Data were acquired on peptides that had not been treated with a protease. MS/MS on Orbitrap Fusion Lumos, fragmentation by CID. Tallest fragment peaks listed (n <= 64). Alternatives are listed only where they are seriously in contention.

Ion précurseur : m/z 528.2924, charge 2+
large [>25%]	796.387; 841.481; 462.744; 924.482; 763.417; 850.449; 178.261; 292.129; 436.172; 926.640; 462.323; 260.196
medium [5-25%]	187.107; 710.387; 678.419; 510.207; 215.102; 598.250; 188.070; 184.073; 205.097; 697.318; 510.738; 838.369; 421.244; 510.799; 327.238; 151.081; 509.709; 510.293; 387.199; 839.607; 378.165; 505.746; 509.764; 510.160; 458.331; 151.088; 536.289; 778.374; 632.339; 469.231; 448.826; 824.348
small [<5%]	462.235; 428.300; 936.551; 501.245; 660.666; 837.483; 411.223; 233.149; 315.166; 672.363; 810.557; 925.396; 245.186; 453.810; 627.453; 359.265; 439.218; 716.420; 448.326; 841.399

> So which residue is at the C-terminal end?
L/I, leucine or isoleucine.

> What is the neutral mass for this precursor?
M = (m/z − 1.00728) × 2 = 1054.570 Da.

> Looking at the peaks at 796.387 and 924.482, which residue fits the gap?
Subtraction gives 128.095, which matches the residue mass of lysine (K) (128.095).

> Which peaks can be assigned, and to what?
b7 = 796.39 | y7 = 841.48 | b8++ = 462.74 | b8 = 924.48 | y2 = 260.20 | a2 = 187.11 | y6 = 678.42 | b2 = 215.10 | b5 = 598.25 | b6 = 697.32 | y7++ = 421.24 | int(VVK) = 327.24 | b3 = 378.17 | y4 = 458.33 | b7-H2O = 778.37 | y3 = 359.27

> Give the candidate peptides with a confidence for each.
DVYGYVVKL
Conf.: near certain, 99%
Probable second peptide in the scan: KM(ox)FIGGLSW (2+, m/z 527.77): y1 = 205.10 | y2 = 292.13 | y4 = 462.24 | b4 = 536.29 | y6 = 632.34 | b7 = 763.42 | b8 = 850.45